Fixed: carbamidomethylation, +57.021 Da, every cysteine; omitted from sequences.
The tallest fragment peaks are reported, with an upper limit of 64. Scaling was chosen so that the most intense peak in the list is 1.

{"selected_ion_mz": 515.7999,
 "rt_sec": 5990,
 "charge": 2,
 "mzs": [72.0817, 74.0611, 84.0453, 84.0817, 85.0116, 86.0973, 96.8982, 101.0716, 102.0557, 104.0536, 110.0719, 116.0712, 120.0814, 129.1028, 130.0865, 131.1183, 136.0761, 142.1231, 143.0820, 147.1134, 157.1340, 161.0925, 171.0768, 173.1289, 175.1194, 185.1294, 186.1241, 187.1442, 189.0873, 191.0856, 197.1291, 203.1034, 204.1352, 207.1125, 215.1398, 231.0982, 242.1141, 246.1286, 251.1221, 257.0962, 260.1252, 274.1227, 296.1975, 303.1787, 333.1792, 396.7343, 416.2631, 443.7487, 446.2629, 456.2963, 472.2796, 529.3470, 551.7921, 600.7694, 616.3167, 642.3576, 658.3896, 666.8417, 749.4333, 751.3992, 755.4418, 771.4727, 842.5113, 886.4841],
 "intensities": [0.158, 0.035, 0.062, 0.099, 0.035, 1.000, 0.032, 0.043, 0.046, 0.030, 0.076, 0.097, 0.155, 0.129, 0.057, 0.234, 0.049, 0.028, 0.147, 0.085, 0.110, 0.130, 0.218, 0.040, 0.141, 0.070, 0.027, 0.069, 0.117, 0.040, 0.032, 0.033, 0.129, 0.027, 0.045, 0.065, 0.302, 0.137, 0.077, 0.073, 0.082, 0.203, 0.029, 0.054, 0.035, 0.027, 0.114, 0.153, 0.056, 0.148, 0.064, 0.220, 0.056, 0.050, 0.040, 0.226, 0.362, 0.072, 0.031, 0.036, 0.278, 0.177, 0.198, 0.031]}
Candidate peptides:
1) STALQ[Deamidated]LIQR 99%
Calculated mass: 1029.5819 Da
Backbone bonds with an ion: 8 of 8
Residues the ladder does not order: none
Fragment ions: imm. T 74.0611, imm. Q-NH3 84.0453, imm. L/I 86.0973, imm. Q 101.0716, int(AL-CO) 157.1340, a2 161.0925, b2-H2O 171.0768, y1 175.1194, int(AL) 185.1294, b2 189.0873, b3-H2O 242.1141, b3 260.1252, y2 303.1787, y3 416.2631, y8++ 472.2796, y4 529.3470, y5 658.3896, y6 771.4727, y7 842.5113

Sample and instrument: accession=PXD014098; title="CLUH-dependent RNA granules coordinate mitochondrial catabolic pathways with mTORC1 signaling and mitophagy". The sample material stems from Mus musculus. The digest was prepared with trypsin. The spectra come from Q Exactive, and fragmentation was by HCD.